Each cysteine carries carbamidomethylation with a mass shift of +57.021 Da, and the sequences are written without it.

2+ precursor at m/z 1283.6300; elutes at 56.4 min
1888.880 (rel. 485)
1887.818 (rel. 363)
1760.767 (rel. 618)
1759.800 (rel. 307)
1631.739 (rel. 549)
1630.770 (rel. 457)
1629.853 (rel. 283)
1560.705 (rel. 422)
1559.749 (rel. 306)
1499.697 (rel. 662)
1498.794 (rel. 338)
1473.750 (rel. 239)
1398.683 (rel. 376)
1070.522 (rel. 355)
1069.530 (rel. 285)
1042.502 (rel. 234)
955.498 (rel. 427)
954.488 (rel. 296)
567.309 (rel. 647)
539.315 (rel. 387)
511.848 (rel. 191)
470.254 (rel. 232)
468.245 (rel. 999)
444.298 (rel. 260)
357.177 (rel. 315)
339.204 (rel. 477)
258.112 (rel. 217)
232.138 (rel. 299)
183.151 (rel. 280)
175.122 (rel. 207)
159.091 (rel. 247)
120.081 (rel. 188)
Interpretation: PIQEVLQEMTDGGVDFSFEVIGR (prob. 90%)
Elemental formula: C113H176N28O38S | Precursor error: +1.3 ppm | Backbone bonds with an ion: 10 of 22 | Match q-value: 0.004 | Source protein: Alcohol dehydrogenase 1 (Adh1, P00329) | Protein's organism: Mus musculus | Stretches of unproven order: P1-Q3, L6-G13, S17-E19, V20-I21
Peak annotations:
* 175.122 = y1
* 232.138 = y2
* 444.298 = y4
* 954.488 = y8
* 1069.530 = y9
* 339.204 = b3
* 468.245 = b4
* 567.309 = b5
* 1398.683 = b13
* 1759.800 = b16
* 183.151 = a2
* 539.315 = a5
* 357.177 = internal-QEV
* 120.081 = immonium F

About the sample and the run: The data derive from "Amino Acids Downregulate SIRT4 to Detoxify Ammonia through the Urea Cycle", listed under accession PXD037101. Sample from Mus musculus. Experimental condition: material: liver; extract: carbamyl-lysine peptide immunoenrichment. Cleaved with trypsin. Spectra were recorded on Orbitrap Fusion Lumos using HCD fragmentation.